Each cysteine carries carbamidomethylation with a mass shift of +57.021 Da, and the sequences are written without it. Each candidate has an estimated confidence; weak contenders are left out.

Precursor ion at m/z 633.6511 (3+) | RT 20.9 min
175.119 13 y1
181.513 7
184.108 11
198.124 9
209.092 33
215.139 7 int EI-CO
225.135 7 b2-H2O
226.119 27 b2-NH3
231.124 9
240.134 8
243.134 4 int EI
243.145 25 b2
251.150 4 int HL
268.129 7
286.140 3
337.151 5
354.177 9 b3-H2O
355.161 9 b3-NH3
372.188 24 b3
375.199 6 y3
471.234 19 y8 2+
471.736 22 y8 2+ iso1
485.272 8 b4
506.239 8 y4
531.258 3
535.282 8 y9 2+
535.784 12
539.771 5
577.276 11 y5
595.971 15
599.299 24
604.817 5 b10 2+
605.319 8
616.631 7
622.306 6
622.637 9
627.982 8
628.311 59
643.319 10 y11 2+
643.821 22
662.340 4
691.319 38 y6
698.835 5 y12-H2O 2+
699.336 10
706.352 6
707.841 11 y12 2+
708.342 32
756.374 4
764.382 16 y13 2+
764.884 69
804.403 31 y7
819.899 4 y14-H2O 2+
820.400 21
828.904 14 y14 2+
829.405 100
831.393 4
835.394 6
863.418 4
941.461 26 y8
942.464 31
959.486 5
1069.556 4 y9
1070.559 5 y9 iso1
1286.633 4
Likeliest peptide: NKEIESEKHLNAMAER (confident, 99%)
Mods: none
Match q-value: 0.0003

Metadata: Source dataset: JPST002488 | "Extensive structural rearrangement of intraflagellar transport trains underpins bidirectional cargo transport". Biological source: Chlamydomonas reinhardtii. Conditions of this sample: strain: CC-4422 (dhc1b-3, mt+); genotype: dhc1b-3 temperature-sensitive dynein-2 heavy chain mutant; material: cilia; treatment: 34 °C for 10 hours, in situ DSSO cross-linking; medium: Tris-acetate-phosphate (TAP); extract: DSSO cross-linked peptides, size exclusion chromatography fraction; fraction: SEC B12. Peptides were produced with trypsin as the protease. The measurements were made on Orbitrap Eclipse.